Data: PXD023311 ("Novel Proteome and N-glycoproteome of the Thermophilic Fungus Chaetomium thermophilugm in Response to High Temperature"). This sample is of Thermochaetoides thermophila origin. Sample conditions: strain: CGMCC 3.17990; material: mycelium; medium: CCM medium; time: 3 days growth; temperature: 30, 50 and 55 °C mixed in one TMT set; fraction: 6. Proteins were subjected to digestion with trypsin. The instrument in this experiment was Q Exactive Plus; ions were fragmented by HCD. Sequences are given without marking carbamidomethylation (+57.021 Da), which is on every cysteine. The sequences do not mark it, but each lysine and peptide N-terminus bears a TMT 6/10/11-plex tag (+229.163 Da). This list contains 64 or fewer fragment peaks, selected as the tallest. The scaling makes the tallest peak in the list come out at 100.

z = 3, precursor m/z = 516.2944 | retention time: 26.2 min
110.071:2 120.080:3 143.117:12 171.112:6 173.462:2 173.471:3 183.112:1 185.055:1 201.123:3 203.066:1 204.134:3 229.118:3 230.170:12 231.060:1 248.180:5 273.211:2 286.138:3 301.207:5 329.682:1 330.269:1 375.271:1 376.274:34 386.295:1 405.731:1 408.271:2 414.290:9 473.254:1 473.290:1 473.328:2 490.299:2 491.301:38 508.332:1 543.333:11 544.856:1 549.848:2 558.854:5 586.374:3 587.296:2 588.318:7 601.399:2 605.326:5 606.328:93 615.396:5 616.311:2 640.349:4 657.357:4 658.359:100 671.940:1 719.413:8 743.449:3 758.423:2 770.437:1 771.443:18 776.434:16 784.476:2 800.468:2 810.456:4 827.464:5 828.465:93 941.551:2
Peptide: ALEDLGLDDK (0.99)
Formula: C62[13C]8H117N13[15N]2O23; Monoisotopic mass: 1545.8656 Da; Precursor mass error: -2.7 ppm; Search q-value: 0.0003; Protein's organism: Chaetomium thermophilum; Neutral mass: 1545.861 Da; Order taken from the database: none
Fragment ions: [(143.117, "int(LG-CO)"), (171.112, "int(LG)"), (201.123, "int(DL-CO)"), (203.066, "int(DD-CO)"), (229.118, "int(DL)"), (230.170, "intact tag"), (231.060, "int(DD)"), (273.211, "a1"), (286.138, "int(DLG)"), (301.207, "b1"), (376.274, "y1"), (386.295, "a2"), (414.290, "b2"), (473.290, "y2-H2O"), (491.301, "y2"), (543.333, "b3"), (588.318, "y3-H2O"), (606.328, "y3"), (640.349, "b4-H2O"), (658.359, "b4"), (719.413, "y4"), (743.449, "a5"), (758.423, "y5-H2O"), (771.443, "b5"), (776.434, "y5"), (800.468, "a6"), (810.456, "b6-H2O"), (828.465, "b6"), (941.551, "b7")]